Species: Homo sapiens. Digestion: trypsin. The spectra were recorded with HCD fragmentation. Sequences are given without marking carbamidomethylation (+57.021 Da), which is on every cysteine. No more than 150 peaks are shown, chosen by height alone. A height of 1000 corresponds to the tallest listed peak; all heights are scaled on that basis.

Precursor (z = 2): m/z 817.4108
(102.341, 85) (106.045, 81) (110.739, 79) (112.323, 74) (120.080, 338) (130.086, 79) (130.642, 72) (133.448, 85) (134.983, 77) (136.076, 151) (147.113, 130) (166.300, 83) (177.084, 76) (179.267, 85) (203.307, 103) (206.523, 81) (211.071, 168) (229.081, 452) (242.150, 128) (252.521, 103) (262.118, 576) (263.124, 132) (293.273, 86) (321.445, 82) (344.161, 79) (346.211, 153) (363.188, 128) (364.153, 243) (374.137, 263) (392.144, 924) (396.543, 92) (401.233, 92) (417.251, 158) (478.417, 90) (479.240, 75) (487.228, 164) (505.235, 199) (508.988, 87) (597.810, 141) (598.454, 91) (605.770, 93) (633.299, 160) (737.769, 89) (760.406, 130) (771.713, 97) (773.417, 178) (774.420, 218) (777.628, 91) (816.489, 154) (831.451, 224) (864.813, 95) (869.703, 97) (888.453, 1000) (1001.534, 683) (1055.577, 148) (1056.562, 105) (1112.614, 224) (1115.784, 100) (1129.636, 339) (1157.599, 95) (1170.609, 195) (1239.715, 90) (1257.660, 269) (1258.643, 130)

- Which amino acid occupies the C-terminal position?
  Lysine, symbol K.

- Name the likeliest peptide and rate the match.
  1) [Acetyl]-EGYLQIGANTQAAQK [99%]

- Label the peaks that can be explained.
  888.453 y9 | 392.144 b3 | 1001.534 y10 | 229.081 b2 | 374.137 b3-H2O | 364.153 a3 | 831.451 y8 | 505.235 b4 | 211.071 b2-H2O | 487.228 b4-H2O | 633.299 b5 | 417.251 y4 | 346.211 y3 | 136.076 imm Y | 147.113 y1 | 760.406 y7 | 242.150 internal LQ | 130.086 y1-NH3 | 344.161 internal NTQ

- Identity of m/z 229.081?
  The peak at m/z 229.081 belongs to b2, i.e. the first 2 residues (EG), charge 1+.

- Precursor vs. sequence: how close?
  Calculation gives m/z 817.4127, hence an error of -2.3 ppm.

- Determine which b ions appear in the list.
  b2, b3, b4 and b5.

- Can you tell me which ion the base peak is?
  m/z 888.453 is labelled y9, which refers to the last 9 residues (GANTQAAQK), charge 1+.